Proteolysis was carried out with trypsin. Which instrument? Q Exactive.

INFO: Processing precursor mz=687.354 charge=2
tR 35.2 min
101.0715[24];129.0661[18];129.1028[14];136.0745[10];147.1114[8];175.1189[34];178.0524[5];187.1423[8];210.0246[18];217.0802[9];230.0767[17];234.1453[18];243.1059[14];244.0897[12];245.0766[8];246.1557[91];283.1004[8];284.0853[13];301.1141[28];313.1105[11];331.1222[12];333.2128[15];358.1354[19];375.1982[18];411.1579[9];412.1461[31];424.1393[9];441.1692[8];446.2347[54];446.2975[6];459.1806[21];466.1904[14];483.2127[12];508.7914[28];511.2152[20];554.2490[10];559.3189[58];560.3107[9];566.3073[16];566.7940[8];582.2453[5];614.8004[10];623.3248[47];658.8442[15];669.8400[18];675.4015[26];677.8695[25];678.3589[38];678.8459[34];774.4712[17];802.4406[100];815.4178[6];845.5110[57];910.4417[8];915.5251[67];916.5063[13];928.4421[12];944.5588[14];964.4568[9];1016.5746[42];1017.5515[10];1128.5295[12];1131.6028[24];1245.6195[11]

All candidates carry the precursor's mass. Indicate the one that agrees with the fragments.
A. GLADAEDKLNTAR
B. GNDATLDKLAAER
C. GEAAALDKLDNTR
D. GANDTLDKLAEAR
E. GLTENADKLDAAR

Choice D (GANDTLDKLAEAR). Ion types: b and y; matched: 5 for A, 11 for B, 2 for C, 17 for D and 3 for E.

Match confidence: 0.99
Fragment ions:
802.4406 → y7
246.1557 → y2
915.5251 → y8
559.3189 → y5
446.2347 → y4
623.3248 → y11 2+
1016.5746 → y9
678.8459 → prec-NH3 2+
175.1189 → y1
508.7914 → y9 2+
101.0715 → a2
1131.6028 → y10
459.1806 → b5
358.1354 → b4
375.1982 → y3
129.0661 → b2
230.0767 → internal-ND
566.3073 → y10 2+
658.8442 → y12 2+
243.1059 → b3
331.1222 → internal-NDT
217.0802 → internal-DT
441.1692 → b5-H2O
Another precursor seems to contribute: QGDQVAVTQIVSK/2 at m/z 686.88, with y1 147.1114, y2 234.1453, b3 301.1141, y3 333.2128, y4 446.2975, y6 675.4015, y7 774.4712, y8 845.5110